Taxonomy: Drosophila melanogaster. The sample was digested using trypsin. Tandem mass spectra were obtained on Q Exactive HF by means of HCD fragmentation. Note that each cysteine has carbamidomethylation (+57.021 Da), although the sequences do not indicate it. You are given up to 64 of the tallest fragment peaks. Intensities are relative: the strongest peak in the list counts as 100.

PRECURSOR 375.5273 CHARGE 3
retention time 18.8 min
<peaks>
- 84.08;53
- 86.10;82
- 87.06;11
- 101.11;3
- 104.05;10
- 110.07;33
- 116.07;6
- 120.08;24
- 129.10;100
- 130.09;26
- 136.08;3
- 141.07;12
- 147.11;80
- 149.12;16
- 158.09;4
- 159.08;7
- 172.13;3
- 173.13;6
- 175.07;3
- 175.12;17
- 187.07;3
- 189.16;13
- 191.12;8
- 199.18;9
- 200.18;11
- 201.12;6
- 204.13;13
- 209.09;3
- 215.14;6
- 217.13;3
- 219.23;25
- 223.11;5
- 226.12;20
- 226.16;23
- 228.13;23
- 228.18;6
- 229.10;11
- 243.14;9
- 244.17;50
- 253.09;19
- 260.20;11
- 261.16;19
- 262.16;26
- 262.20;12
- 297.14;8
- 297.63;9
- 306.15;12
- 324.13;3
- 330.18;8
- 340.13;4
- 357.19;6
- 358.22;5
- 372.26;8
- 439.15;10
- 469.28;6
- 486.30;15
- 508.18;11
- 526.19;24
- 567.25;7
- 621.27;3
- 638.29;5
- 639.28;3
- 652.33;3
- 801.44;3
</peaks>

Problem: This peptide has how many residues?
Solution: The peptide has 10 residues.

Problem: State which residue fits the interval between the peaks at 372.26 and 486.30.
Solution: Gap: 114.04 | Match: asparagine (N) | Residue mass: 114.04

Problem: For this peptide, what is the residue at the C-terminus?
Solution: Lysine (K).

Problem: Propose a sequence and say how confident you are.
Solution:
1. ADHDSLNKPK, probability 99%

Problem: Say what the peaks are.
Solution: 84.08 is K-NH3 immonium | 86.10 is L/I immonium | 87.06 is N immonium | 101.11 is K immonium | 110.07 is H immonium | 129.10 is y1-H2O | 130.09 is y1-NH3 | 147.11 is y1 | 159.08 is a2 | 187.07 is b2 | 226.16 is y2-H2O | 244.17 is y2 | 324.13 is b3 | 340.13 is internal HDS | 372.26 is y3 | 439.15 is b4 | 469.28 is y4-NH3 | 486.30 is y4 | 508.18 is b5-H2O | 526.19 is b5 | 621.27 is b6-H2O | 639.28 is b6 | 801.44 is y7

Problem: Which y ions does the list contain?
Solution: y1, y2, y3, y4 and y7.

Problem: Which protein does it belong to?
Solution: Uncharacterized protein, isoform L (Dmel\CG1674, H9XVM9), residues 81 to 90 (other genes whose proteins hold it: 2).

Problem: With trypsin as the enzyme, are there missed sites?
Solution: Count: 0.